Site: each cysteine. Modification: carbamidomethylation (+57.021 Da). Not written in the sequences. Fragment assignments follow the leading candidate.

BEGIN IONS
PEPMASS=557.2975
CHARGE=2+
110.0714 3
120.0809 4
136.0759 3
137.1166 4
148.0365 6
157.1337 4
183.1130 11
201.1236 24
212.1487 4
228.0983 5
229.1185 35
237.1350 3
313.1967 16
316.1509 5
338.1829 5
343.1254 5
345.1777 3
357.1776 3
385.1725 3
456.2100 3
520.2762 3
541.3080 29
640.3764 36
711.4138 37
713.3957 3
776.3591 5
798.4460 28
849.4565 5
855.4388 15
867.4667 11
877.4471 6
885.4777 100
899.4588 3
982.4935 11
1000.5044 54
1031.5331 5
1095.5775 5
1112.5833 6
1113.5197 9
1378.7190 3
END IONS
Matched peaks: 212.1487 is y2 +GK[+8.0142] | 313.1967 is y3 +T | 541.3080 is y5 +LD | 640.3764 is y6 +V | 711.4138 is y7 +A | 798.4460 is y8 +S | 885.4777 is y9 +S | 1000.5044 is y10 +D | 229.1185 is b2 +LD | 316.1509 is b3 +S | 137.1166 is y1-H2O | 867.4667 is y9-H2O | 982.4935 is y10-H2O | 385.1725 is b4-H2O | 456.2100 is b5-H2O | 201.1236 is a2 | 345.1777 is internal SSAV
Ranking:
1. LDSSAVLDTGK[+8.0142] | 99%
Chemical formula: C40[13C]6H80N10[15N]2O19 | Precursor error: -0.0 ppm | Cleavages seen: 8 of 10 | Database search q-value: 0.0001

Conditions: The specimen is from Homo sapiens. The digesting enzyme was trypsin. Note that the instrument was Orbitrap Fusion Lumos. Fragment m/z values are singly charged equivalents where a charge could be assigned, and as recorded otherwise.